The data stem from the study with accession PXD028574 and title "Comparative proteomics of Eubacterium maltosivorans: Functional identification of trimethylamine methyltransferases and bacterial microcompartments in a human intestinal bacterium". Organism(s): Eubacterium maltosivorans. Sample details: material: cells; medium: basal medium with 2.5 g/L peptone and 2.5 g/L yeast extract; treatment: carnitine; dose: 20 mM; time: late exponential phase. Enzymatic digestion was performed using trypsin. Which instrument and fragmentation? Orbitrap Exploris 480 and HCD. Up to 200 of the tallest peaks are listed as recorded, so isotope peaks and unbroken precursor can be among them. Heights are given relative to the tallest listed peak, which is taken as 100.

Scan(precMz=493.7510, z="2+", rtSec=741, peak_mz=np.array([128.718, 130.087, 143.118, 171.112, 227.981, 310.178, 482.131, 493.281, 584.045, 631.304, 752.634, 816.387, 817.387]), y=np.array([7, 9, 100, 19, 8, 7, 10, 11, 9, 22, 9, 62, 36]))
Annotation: 310.178 = y2, 631.304 = y5, 816.387 = y7, 171.112 = b2, 130.087 = y1-NH3, 143.118 = a2, 817.387 = y7 isotope
Sequences that fit:
* GIGQAYSYK: 0.90
Mods: none
Formula: C45H67N11O14
Theoretical neutral mass: 985.4869 Da
Precursor error: +0.6 ppm
Cleavages seen: 3 of 8
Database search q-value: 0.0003
Stretches of unproven order: G1-I2, G3-Q4, A5-S7, Y8-K9